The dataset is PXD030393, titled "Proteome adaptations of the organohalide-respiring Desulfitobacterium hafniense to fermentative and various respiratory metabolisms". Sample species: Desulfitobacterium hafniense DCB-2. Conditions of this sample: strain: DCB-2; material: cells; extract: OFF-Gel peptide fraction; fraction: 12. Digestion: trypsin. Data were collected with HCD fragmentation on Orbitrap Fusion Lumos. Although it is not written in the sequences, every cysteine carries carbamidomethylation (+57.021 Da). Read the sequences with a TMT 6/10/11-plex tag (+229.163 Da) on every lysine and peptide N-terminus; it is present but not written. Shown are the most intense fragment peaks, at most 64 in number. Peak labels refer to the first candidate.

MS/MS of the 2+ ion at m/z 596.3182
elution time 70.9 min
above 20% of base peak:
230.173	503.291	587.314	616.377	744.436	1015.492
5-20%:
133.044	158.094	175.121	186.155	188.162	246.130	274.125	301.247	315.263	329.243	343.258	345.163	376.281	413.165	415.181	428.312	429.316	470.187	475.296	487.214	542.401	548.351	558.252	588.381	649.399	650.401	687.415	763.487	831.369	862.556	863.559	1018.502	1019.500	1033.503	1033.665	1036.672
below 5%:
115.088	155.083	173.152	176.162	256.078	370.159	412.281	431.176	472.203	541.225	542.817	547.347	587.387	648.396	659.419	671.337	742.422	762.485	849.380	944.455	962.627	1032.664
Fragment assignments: 230.173 (cleaved tag), 503.291 (b2), 744.436 (b5), 616.377 (b3), 587.314 (p-H2O++), 175.121 (y1), 343.258 (b1), 687.415 (b4), 315.263 (a1), 588.381 (a3), 345.163 (int(CLA)), 133.044 (imm C(cam)), 158.094 (y1-NH3), 475.296 (a2), 487.214 (y4-H2O), 849.380 (y7), 659.419 (a4), 431.176 (y3-NH3)
Best hit: ICLAGP(+15.99)CR
Probability correct: 90%
Also possible: none
Molecular formula: C46[13C]4H87N14[15N]O14S2
Theoretical neutral mass: 1190.6103 Da
Precursor error: +9.7 ppm
Share of listed intensity explained: 51%
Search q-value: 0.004
Source protein: Carbon monoxide dehydrogenase (Dhaf_2798, B8FXA3)
Position in protein: 70-77
Protein's organism: Desulfitobacterium hafniense
Neutral mass: 1190.622 Da
Residues the ladder does not order: P6-C7